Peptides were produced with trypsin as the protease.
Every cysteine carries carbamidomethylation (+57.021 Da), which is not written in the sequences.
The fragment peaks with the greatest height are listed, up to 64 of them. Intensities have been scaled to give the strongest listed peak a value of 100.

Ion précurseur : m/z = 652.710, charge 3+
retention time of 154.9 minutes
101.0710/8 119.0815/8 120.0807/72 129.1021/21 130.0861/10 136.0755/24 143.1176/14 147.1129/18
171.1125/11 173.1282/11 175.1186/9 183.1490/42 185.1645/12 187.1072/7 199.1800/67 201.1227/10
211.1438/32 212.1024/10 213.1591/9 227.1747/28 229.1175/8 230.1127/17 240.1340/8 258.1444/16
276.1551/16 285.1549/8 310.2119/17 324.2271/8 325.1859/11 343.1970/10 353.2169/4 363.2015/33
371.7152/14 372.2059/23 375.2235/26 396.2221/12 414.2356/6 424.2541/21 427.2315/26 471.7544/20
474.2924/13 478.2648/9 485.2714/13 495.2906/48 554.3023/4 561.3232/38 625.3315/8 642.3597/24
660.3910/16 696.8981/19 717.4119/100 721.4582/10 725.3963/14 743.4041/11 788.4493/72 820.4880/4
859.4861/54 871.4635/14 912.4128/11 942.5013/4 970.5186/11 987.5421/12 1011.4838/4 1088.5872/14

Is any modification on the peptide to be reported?
The answer is no.

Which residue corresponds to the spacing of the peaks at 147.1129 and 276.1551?
A residue mass of 129.0426, that of glutamate (E), matches the observed gap of 129.0422.

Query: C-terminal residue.
The residue is lysine (K).

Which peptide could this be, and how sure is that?
LLPIVNAFTQAAGVSVVEK 99%

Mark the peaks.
{"y1": 147.1129, "y2": 276.1551, "y3": 375.2235, "y4": 474.2924, "y5": 561.3232, "y6": 660.3910, "y7": 717.4119, "y8": 788.4493, "y9": 859.4861, "y10": 987.5421, "y11": 1088.5872, "b2": 227.1747, "b3": 324.2271, "b7": 721.4582, "y1-H2O": 129.1021, "y1-NH3": 130.0861, "y2-H2O": 258.1444, "y10-NH3": 970.5186, "y10-H2O^2": 485.2714, "a2": 199.1800, "internal LP-CO": 183.1490, "internal IV-CO": 185.1645, "internal VS": 187.1072, "internal VE-CO": 201.1227, "internal LP": 211.1438, "internal TQ-H2O": 212.1024, "internal IV": 213.1591, "internal VE": 229.1175, "internal TQ": 230.1127, "internal VNA": 285.1549, "internal PIV": 310.2119, "internal GVSV": 343.1970, "internal PIVN": 424.2541, "internal PIVNA": 495.2906, "internal PIVNAF": 642.3597, "imm. Q": 101.0710, "imm. F": 120.0807}

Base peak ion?
The signal at m/z 717.4119 corresponds to y7, namely the last 7 residues (GVSVVEK), charge 1+.

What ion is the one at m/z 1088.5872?
The peak at m/z 1088.5872 is y11: the last 11 residues (TQAAGVSVVEK), charge 1+.

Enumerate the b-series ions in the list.
b2, b3 and b7.

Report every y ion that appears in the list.
y1, y2, y3, y4, y5, y6, y7, y8, y9, y10 and y11.